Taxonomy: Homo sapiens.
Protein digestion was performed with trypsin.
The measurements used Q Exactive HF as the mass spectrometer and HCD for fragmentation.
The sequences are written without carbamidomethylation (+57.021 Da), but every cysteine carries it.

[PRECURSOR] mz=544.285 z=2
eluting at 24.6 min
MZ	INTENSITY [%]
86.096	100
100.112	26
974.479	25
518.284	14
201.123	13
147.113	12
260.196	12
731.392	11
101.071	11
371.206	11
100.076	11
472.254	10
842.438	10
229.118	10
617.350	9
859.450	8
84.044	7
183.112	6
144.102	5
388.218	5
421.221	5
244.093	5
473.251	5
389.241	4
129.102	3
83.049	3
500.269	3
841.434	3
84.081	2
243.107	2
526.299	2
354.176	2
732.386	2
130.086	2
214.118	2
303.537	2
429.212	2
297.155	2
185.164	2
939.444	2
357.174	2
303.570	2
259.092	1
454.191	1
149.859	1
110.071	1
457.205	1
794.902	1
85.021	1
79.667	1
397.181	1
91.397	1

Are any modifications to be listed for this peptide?
The answer is no.

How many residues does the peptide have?
Residues: 9.

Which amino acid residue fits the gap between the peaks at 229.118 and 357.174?
Taking the difference yields 128.056, in agreement with glutamine (Q), residue mass 128.059.

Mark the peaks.
y1 at 147.113, y2 at 260.196, y3 at 389.241, y4 at 518.284, y5 at 617.350, y6 at 731.392, y7 at 859.450, y8 at 974.479, b2 at 229.118, b3 at 357.174, y1-H2O at 129.102, y1-NH3 at 130.086, y4-H2O at 500.269, y7-H2O at 841.434, y7-H2O 2+ at 421.221, b4-NH3 at 454.191, a2 at 201.123, int. NV at 214.118, int. QN at 243.107, int. DQ at 244.093, int. EE at 259.092, int. DQNV at 457.205, immonium E-H2O at 84.044, immonium K-NH3 at 84.081, immonium L/I at 86.096, immonium Q at 101.071

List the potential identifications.
IDQNVEELK (near certain, 99%)

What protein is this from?
Apolipoprotein A-IV (APOA4, P06727), residues 190 to 198.

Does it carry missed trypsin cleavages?
Count: 0.

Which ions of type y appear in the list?
y1, y2, y3, y4, y5, y6, y7 and y8.

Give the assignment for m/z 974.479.
Peak m/z 974.479 -> y8: the last 8 residues (DQNVEELK), charge 1+.